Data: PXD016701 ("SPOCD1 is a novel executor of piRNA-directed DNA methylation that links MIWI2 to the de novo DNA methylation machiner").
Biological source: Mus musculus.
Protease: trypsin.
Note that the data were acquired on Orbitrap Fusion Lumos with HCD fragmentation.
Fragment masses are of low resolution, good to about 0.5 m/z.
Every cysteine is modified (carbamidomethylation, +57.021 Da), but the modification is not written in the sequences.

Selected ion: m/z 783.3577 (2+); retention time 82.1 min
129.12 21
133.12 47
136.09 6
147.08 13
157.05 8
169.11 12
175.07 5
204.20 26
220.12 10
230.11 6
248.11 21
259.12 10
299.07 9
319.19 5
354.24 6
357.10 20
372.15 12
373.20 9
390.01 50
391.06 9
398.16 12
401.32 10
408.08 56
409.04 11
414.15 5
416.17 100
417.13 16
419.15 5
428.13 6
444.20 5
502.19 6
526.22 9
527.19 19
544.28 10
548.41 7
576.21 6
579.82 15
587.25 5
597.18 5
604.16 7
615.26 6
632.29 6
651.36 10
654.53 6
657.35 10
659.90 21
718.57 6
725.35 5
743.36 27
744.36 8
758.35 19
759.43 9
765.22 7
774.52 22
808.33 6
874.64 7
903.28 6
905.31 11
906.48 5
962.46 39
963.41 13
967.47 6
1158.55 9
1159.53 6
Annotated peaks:
y_1-H2O+: 129.12
a_1+: 133.12
y_1+: 147.08
y_2+: 204.20
a_2+: 220.12
b_2-H2O+: 230.11
b_2+: 248.11
y_3+: 319.19
b_3-H2O+: 390.01
b_3-H2O+ M+1: 391.06
y_4-H2O+: 398.16
b_3+: 408.08
b_3+ M+1: 409.04
y_4+: 416.17
y_4+ M+1: 417.13
y_8-H2O++: 444.20
y_5-H2O+: 526.22
y_5-NH3+: 527.19
y_5+: 544.28
a_5+: 576.21
y_11++: 579.82
b_5+: 604.16
y_6+: 657.35
y_12++: 659.90
y_7+: 758.35
y_7+ M+1: 759.43
p-H2O++: 774.52
b_7+: 808.33
y_8+: 905.31
y_8+ M+1: 906.48
y_9+: 962.46
y_9+ M+1: 963.41
y_11+: 1158.55
y_11+ M+1: 1159.53
Rank 1: CSCPVGFTLQPDGK
Assignment confidence: 99%
Mods: only the fixed ones; Molecular formula: C66H104N18O22S2; Mass error: -0.4 ppm; Share of listed intensity explained: 72%; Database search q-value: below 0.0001; Protein match: Signal peptide, CUB and EGF-like domain-containing protein 1 (Scube1, Q6NZL8); Protein positions: 295-308; Measured neutral mass: 1564.701 Da; Residues the ladder does not order: C1-S2, P4-V5